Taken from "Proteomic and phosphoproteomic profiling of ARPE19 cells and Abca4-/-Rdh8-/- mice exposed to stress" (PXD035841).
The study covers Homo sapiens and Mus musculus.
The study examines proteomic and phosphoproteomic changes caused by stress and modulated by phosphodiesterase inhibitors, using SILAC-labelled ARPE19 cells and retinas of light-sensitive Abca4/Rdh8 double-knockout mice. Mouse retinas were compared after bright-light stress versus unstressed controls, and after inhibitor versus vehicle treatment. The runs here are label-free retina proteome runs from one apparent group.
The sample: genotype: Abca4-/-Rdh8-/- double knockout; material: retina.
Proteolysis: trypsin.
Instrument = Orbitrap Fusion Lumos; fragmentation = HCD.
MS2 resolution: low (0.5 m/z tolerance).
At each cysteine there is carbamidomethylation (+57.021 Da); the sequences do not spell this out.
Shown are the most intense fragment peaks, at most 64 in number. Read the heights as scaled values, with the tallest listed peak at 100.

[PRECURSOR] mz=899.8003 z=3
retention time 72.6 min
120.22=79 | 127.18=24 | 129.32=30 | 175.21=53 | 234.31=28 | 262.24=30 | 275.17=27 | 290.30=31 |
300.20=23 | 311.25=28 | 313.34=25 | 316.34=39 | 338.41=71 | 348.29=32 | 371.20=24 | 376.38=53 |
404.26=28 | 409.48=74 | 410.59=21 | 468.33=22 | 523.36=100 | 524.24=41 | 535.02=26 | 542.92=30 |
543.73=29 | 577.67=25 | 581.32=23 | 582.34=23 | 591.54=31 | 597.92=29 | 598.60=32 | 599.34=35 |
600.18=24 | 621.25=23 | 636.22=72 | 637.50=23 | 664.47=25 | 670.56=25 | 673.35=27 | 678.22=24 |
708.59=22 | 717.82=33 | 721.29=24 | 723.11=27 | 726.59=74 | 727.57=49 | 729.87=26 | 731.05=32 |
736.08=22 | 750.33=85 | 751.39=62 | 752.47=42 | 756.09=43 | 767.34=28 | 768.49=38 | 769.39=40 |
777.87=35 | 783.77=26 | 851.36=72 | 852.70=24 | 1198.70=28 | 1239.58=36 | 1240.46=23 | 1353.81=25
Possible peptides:
* KLENLK[Carbamyl]SLDLFNCEVTNLNAYR | 0.85
Modified residues: carbamylation on K6; Share of listed intensity explained: 43%; Backbone bonds with an ion: 13 of 21; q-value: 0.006; Protein match: Acidic leucine-rich nuclear phosphoprotein 32 family member A (Anp32a, O35381); Protein's organism: Mus musculus
Assigned peaks:
120.22=79 [immonium F] | 127.18=24 [unassigned] | 129.32=30 [unassigned] | 175.21=53 [y1] | 234.31=28 [unassigned] | 262.24=30 [y4^2] | 275.17=27 [unassigned] | 290.30=31 [unassigned] |
300.20=23 [unassigned] | 311.25=28 [unassigned] | 313.34=25 [unassigned] | 316.34=39 [unassigned] | 338.41=71 [y2] | 348.29=32 [unassigned] | 371.20=24 [b3] | 376.38=53 [unassigned] |
404.26=28 [unassigned] | 409.48=74 [y3] | 410.59=21 [y3 M+1] | 468.33=22 [b4-NH3] | 523.36=100 [y4] | 524.24=41 [y4 M+1] | 535.02=26 [unassigned] | 542.92=30 [b9^2] |
543.73=29 [unassigned] | 577.67=25 [unassigned] | 581.32=23 [b5-NH3] | 582.34=23 [unassigned] | 591.54=31 [unassigned] | 597.92=29 [unassigned] | 598.60=32 [unassigned] | 599.34=35 [b10^2] |
600.18=24 [unassigned] | 621.25=23 [unassigned] | 636.22=72 [y5] | 637.50=23 [unassigned] | 664.47=25 [unassigned] | 670.56=25 [unassigned] | 673.35=27 [b11^2] | 678.22=24 [unassigned] |
708.59=22 [unassigned] | 717.82=33 [unassigned] | 721.29=24 [unassigned] | 723.11=27 [unassigned] | 726.59=74 [unassigned] | 727.57=49 [unassigned] | 729.87=26 [b12^2] | 731.05=32 [unassigned] |
736.08=22 [unassigned] | 750.33=85 [y6] | 751.39=62 [unassigned] | 752.47=42 [unassigned] | 756.09=43 [unassigned] | 767.34=28 [unassigned] | 768.49=38 [unassigned] | 769.39=40 [b6] |
777.87=35 [unassigned] | 783.77=26 [unassigned] | 851.36=72 [y7] | 852.70=24 [unassigned] | 1198.70=28 [unassigned] | 1239.58=36 [y10] | 1240.46=23 [y10 M+1] | 1353.81=25 [y11]